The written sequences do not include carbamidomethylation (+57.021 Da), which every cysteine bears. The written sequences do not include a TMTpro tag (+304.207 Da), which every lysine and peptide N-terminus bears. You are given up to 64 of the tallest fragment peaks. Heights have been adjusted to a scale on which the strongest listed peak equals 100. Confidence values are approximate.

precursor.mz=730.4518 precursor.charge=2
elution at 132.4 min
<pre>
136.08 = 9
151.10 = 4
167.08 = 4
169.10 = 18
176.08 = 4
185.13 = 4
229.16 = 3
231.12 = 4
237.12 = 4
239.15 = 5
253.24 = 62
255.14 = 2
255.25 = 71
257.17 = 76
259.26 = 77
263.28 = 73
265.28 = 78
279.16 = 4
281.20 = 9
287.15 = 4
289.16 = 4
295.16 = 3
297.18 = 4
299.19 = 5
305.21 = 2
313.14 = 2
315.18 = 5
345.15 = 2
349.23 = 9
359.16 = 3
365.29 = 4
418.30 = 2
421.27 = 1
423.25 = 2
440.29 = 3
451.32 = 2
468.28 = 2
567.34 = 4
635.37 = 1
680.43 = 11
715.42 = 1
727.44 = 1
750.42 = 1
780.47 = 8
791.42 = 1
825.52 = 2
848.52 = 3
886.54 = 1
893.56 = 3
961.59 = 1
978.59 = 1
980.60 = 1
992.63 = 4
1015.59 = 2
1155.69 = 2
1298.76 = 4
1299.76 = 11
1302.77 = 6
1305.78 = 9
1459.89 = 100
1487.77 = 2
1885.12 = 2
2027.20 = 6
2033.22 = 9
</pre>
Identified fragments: 780.47 (y_7), 893.56 (y_8), 992.63 (y_9), 468.28 (b_1), 567.34 (b_2), 680.43 (b_3), 848.52 (b_5), 255.14 (y_2-NH3), 136.08 (imm Y)
Candidate sequences:
1. YVLPAILNPR (prob. 90%)
PTMs: only the fixed ones
Molecular formula: C63[13C]7H115N15[15N]2O16
Precursor error: +0.5 ppm
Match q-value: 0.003
Measured neutral mass: 1458.889 Da
Residues whose order the peaks leave open: P4-A5, I6-R10

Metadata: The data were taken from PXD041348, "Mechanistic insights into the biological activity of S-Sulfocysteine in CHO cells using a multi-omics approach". Species sampled: Cricetulus griseus. Digest: trypsin. The measurements were made on timsTOF Pro.